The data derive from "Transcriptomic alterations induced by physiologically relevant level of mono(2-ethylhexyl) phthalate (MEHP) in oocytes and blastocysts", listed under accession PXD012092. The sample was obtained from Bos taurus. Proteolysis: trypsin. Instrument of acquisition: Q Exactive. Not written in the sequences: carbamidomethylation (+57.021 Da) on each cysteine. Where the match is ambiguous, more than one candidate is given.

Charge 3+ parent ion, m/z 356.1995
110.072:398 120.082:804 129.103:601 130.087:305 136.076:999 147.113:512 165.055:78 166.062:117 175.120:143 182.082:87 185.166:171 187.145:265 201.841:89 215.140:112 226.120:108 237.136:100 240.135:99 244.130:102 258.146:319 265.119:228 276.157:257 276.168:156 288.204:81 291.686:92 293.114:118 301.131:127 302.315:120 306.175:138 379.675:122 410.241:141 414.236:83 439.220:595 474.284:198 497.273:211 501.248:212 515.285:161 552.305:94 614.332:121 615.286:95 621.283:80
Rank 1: DKLGTIYEK (secure, 99%)
Elemental formula: C48H79N11O16; Theoretical neutral mass: 1065.5706 Da; Matched intensity: 59%; Backbone bonds with an ion: 6 of 8; From protein: Heat shock 70 kDa protein 4L (HSPA4L, A0A3Q1M7L5); Species: Bos taurus; Measured neutral mass: 1065.577 Da
Fragment assignments: 147.113 [y1], 276.157 [y2], 439.220 [y3], 552.305 [y4], 244.130 [b2], 414.236 [b4], 515.285 [b5], 258.146 [b5++], 129.103 [y1-H2O], 130.087 [y1-NH3], 226.120 [b2-H2O], 497.273 [b5-H2O], 306.175 [b6-NH3++], 187.145 [internal TI-CO], 215.140 [internal TI], 265.119 [internal YE-CO], 293.114 [internal YE], 136.076 [Y immonium]